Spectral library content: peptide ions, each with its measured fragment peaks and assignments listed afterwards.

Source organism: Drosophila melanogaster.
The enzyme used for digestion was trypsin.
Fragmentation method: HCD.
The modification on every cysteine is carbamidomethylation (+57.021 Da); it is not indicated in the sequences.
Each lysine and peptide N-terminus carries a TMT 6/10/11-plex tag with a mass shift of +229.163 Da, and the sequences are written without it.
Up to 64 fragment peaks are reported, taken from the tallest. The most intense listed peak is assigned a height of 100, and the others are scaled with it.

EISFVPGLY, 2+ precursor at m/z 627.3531
	m/z=105.930 y=4
	m/z=106.111 y=10
	m/z=106.715 y=4
	m/z=107.513 y=4
	m/z=109.226 y=4
	m/z=114.499 y=4
	m/z=115.103 y=3
	m/z=120.081 y=26 assignment=imm(F)
	m/z=120.729 y=5
	m/z=120.732 y=7
	m/z=133.071 y=4
	m/z=133.478 y=4
	m/z=136.076 y=15 assignment=imm(Y)
	m/z=136.705 y=4
	m/z=138.181 y=4
	m/z=138.595 y=4
	m/z=143.118 y=9 assignment=int GL-CO
	m/z=155.081 y=100 assignment=int PG
	m/z=160.735 y=7
	m/z=160.739 y=5
	m/z=165.055 y=11
	m/z=171.113 y=5 assignment=int GL
	m/z=182.081 y=16 assignment=y1
	m/z=188.642 y=5
	m/z=212.528 y=6
	m/z=212.540 y=9
	m/z=212.545 y=25
	m/z=212.551 y=9
	m/z=230.170 y=37 assignment=intact tag
	m/z=230.836 y=5
	m/z=240.170 y=10
	m/z=248.180 y=6
	m/z=268.165 y=20 assignment=int PGL
	m/z=271.647 y=6
	m/z=275.017 y=5
	m/z=295.165 y=7 assignment=y2
	m/z=301.983 y=8
	m/z=331.217 y=22 assignment=a1
	m/z=359.212 y=57 assignment=b1
	m/z=370.525 y=4
	m/z=386.280 y=4
	m/z=403.001 y=4
	m/z=415.778 y=4
	m/z=430.693 y=4
	m/z=441.510 y=4
	m/z=444.302 y=14 assignment=a2
	m/z=472.297 y=31 assignment=b2
	m/z=512.269 y=8
	m/z=531.333 y=16 assignment=a3
	m/z=540.699 y=4
	m/z=541.319 y=25 assignment=b3-H2O
	m/z=559.329 y=86 assignment=b3
	m/z=611.496 y=4
	m/z=648.391 y=6
	m/z=660.391 y=8
	m/z=678.402 y=43 assignment=a4
	m/z=688.387 y=18 assignment=b4-H2O
	m/z=706.398 y=41 assignment=b4
	m/z=754.567 y=5
	m/z=777.471 y=8 assignment=a5
	m/z=805.466 y=11 assignment=b5
	m/z=853.001 y=4
	m/z=992.950 y=5
	m/z=1125.610 y=4
P(correct): 0.99